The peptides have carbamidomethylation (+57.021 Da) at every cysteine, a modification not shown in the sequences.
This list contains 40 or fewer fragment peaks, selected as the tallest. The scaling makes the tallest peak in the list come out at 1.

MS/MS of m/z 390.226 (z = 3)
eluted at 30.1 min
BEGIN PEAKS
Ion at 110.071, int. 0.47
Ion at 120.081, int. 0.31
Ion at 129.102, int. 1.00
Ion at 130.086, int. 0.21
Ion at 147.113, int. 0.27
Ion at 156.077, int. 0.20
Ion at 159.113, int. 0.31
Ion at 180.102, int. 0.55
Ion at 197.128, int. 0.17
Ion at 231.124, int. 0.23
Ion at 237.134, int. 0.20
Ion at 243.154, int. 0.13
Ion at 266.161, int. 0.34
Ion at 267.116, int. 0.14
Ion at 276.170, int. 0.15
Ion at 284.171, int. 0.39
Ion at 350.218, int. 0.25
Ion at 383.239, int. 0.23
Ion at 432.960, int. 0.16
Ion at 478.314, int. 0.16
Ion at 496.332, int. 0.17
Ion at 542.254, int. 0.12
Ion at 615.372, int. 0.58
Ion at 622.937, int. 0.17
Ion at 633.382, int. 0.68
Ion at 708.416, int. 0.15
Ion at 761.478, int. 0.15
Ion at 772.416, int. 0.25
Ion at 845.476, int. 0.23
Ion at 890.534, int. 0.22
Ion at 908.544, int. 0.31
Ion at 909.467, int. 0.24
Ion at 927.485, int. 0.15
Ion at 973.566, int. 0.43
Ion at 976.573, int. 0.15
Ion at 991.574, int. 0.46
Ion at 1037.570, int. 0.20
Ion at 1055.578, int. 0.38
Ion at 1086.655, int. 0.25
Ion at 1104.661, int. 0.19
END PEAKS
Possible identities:
* LM[Oxidation]FKHLVHK - 99%
PTMs: oxidation on M2; Bonds covered: 7 of 8; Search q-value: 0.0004; Source protein: Ribonucleoside-diphosphate reductase subunit M2 (RRM2, P31350); Position in protein: 275-283; Taxon: Homo sapiens
Peak annotations:
110.071 Imm-H
120.081 Imm-F
129.102 y1-H2O
130.086 y1-NH3
147.113 y1
197.128 b2-CH4SO
266.161 y2-H2O
284.171 y2
350.218 int HLV
383.239 y3
478.314 y4-H2O
633.382 y5
761.478 y6
908.544 y7
1055.578 y8

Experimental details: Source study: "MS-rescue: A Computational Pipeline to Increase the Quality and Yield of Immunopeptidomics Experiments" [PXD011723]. The sample was obtained from Homo sapiens. A protease was not used on the sample before the peptides were measured. The spectra were recorded on Orbitrap Fusion Lumos.